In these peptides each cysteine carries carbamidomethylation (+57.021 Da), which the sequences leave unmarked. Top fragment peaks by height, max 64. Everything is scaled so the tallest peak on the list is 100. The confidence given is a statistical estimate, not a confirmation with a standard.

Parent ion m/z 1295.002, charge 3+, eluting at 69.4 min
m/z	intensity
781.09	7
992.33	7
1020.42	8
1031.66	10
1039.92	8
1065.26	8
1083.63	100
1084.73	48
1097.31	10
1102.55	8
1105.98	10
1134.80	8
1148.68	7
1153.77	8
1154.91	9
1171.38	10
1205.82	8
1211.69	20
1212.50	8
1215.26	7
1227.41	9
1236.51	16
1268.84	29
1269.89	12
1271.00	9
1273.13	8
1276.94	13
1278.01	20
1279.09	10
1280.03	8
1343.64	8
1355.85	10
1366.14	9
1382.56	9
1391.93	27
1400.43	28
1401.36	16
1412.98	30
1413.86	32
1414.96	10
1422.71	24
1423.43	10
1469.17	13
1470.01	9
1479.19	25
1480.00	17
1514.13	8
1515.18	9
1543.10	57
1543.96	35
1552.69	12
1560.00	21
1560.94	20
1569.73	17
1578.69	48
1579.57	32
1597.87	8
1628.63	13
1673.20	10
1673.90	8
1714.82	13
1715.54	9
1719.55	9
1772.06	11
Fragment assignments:
y11	1083.63
y12 +A	1154.91
y13 +G	1211.69
y14 +G	1268.84
y15 +S	1355.85
y16 +G	1412.98
y17 +F	1560.00
y18 +L	1673.20
y25^2	1205.82
y29^2	1422.71
y31^2 +AI	1515.18
y33^2 +AG	1578.69
y34^2 +V	1628.63
y36^2 +GD	1714.82
y37^2 +D	1772.06
b22^2	1105.98
b24^2 +LF	1236.51
b31^2	1514.13
y29-H2O^2	1413.86
b22-H2O^2	1097.31
b23-H2O^2	1153.77
b24-H2O^2	1227.41
b29-H2O^2	1391.93
y11 13C	1084.73
y13 13C	1212.50
y14 13C	1269.89
y17 13C	1560.94
Top candidate: LINDGDVAGAIN[+0.9840]TAFDHTGVDILFGSGGAPEGVLSAVALK (45%)
Neutral mass: 3881.984 Da

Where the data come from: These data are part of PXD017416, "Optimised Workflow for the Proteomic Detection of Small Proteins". The sample is from Bacillus subtilis subsp. subtilis str. 168. Cells sonicated; optional small-protein enrichment on 8.5 nm pore styrene-divinylbenzene resin; TCEP/iodoacetamide; digestion with trypsin, Lys-C or Arg-C (RapiGest in main experiment); C18 tips; nanoLC C18 20 cm; top20 CID on Orbitrap Elite or top10 HCD on Q Exactive. Sample conditions: strain: 168 trp+; material: cells (intracellular proteins); extract: Lys-C digest; method: LTQ Orbitrap Elite, CID. Protein digestion was performed with trypsin. How were the ions fragmented? By CID. Fragment m/z values are accurate only to about 0.5.